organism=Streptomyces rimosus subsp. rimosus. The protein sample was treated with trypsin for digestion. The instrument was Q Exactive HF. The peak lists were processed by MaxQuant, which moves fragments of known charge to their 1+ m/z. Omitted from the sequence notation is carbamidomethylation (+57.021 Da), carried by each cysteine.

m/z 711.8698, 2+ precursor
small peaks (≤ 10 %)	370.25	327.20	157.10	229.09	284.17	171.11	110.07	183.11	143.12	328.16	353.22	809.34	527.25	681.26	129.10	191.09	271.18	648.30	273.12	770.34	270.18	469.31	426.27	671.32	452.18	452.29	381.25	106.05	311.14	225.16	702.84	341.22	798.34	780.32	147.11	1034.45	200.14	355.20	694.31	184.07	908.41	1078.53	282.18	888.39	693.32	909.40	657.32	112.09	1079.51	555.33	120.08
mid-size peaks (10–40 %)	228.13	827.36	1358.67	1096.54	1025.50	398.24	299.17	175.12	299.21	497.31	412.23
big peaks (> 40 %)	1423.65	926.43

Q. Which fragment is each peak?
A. [(147.11, "y1"), (284.17, "y2"), (412.23, "y4"), (770.34, "y7"), (827.36, "y8"), (926.43, "y9"), (1025.50, "y10"), (1096.54, "y11"), (157.10, "b2"), (228.13, "b3"), (327.20, "b4"), (398.24, "b5"), (497.31, "b6"), (908.41, "y9-H2O"), (909.40, "y9-NH3"), (1078.53, "y11-H2O"), (1079.51, "y11-NH3"), (129.10, "a2"), (200.14, "a3"), (299.21, "a4"), (370.25, "a5"), (469.31, "a6"), (143.12, "internal-AV-CO"), (171.11, "internal-AV"), (270.18, "internal-VAV"), (299.17, "internal-GAVA"), (341.22, "internal-AVAV"), (110.07, "H immonium")]

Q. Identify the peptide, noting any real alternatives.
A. VGAVAVVGNEDGAHK
Conf.: 0.99
Competing matches: -